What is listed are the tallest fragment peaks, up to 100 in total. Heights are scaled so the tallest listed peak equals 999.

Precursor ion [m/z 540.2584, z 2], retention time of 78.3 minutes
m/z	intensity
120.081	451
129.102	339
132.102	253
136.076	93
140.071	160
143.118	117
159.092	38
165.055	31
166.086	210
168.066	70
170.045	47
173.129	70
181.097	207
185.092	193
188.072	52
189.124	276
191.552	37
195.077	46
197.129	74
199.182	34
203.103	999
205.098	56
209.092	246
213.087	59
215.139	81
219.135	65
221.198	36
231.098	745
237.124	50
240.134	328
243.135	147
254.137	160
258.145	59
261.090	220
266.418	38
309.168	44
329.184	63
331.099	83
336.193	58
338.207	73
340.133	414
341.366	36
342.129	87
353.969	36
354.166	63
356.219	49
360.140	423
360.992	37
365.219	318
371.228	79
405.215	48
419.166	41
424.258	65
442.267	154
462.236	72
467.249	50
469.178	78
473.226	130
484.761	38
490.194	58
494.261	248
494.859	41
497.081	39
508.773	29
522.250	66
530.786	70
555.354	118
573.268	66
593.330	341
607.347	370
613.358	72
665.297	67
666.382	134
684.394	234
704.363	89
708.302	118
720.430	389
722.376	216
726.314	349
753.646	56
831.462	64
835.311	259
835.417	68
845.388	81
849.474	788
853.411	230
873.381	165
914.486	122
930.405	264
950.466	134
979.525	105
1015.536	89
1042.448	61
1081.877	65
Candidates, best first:
1. EPMEKEFGL (0.99)
Bonds covered: 7 of 8
Species: Homo sapiens
Identified fragments: {"imm. F": 120.081, "y1": 132.102, "y2": 189.124, "b2-H2O": 209.092, "y3": 336.193, "b3-H2O": 340.133, "int(KEF)": 405.215, "int(KEFG)": 462.236, "b4-H2O": 469.178, "y5": 593.330, "y6-H2O": 704.363, "y6": 722.376, "b6-H2O": 726.314, "y7": 853.411, "b7-H2O": 873.381, "b8-H2O": 930.405, "y8": 950.466}
Further peaks fit a co-eluting peptide: TEEILEKAF, 2+, precursor 540.29. Ions: y1 166.086, b2 231.098, y2 237.124, b3 360.140, y3 365.219, b4 473.226, y4 494.261, y5 607.347, y6 720.430, y7 849.474, b8 914.486

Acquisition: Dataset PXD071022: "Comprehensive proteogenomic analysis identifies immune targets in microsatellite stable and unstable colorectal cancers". Sample source (organism): Homo sapiens. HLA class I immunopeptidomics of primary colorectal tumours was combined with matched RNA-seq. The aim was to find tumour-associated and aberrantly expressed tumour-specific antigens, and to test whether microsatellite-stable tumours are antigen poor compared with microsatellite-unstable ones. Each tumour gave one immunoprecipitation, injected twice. Recorded for this sample: material: primary tumor tissue (rectum); clinical group: rectum adenocarcinoma; extract: HLA class I peptides (W6/32 immunoprecipitation). The analysis was done without digesting the sample with a protease. The mass spectrometer used for acquisition was Orbitrap Ascend.